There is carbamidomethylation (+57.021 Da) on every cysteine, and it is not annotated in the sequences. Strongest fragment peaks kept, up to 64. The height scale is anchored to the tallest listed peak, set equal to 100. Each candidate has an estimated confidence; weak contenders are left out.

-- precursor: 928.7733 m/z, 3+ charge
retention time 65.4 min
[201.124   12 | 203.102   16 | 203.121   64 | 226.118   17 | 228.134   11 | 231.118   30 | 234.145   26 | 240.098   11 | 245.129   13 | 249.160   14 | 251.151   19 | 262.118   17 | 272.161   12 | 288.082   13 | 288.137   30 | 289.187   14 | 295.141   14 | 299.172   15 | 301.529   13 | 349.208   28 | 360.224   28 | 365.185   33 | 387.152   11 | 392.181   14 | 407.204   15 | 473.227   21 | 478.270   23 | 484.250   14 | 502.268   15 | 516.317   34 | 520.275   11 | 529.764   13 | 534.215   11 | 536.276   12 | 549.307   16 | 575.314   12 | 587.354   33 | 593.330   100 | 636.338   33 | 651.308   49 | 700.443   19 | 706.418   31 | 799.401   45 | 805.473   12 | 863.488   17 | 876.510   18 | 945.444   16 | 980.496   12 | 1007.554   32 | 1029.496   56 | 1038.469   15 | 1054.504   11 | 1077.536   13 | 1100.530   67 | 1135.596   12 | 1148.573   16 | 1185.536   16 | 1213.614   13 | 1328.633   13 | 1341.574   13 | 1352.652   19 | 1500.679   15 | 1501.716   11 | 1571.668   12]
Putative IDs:
* VMGFTNMKEFVGDDIATEYSALMSK, high, 99%
Monoisotopic mass: 2783.2856 Da
Share of listed intensity explained: 39%
Bonds covered: 15 of 24
Neutral mass: 2783.298 Da
Order not shown by the fragments: V1-M2, F4-E9, G12-D13, T17-E18, S24-K25
Interpreted peaks: a2 (203.121), b2 (231.118), y2 (234.145), internal-SAL (272.161), internal-GDD (288.082), b3 (288.137), y3 (365.185), internal-VGDD (387.152), y4 (478.270), y5 (549.307), y6 (636.338), y7 (799.401), y9 (1029.496), b9 (1038.469), y10 (1100.530), b10 (1185.536), y11 (1213.614), y12 (1328.633), y14 (1500.679), b14 (1571.668)

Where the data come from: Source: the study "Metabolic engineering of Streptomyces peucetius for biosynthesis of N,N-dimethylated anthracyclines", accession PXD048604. The biological source of the sample is Streptomyces peucetius subsp. caesius. The peptides come from proteins digested with trypsin. The measurements used Q Exactive HF as the mass spectrometer and HCD for fragmentation.